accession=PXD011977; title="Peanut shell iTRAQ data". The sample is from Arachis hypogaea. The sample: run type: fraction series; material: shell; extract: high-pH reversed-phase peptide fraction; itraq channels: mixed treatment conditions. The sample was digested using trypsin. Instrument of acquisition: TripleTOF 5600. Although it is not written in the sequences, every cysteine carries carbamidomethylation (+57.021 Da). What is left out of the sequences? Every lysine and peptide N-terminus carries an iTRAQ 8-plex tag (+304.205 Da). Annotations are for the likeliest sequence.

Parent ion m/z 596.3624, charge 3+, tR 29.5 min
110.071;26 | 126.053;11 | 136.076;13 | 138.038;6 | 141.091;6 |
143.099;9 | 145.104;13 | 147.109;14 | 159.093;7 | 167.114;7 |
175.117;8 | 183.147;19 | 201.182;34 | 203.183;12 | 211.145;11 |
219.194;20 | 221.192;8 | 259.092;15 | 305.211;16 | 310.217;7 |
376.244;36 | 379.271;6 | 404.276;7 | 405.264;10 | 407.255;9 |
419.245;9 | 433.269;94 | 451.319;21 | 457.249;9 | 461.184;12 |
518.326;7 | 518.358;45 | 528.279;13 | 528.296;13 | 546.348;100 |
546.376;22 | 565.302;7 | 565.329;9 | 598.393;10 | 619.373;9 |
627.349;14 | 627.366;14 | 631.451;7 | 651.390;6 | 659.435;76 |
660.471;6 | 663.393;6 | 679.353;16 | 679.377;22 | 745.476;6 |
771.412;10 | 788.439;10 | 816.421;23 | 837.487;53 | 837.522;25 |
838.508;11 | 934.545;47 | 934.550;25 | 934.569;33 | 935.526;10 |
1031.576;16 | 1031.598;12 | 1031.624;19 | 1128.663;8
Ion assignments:
m/z 175.117: y1
m/z 183.147: internal-LP-CO
m/z 211.145: internal-LP
m/z 305.211: cleaved tag
m/z 376.244: b1
m/z 419.245: y9++
m/z 433.269: b2
m/z 457.249: y5
m/z 518.358: a3
m/z 528.296: y6
m/z 546.348: b3
m/z 627.349: y7
m/z 659.435: b4
m/z 837.487: y9
m/z 934.545: y10
m/z 1031.598: y11
m/z 1128.663: y12
Peptide: AGLLPPPPIVAAGGPR - 99%
Formula: C76[13C]7H139N22[15N]O20; Calculated mass: 1786.0772 Da; Error: -6.6 ppm; Matched intensity: 48%; Bonds covered: 11 of 15; Measured neutral mass: 1786.065 Da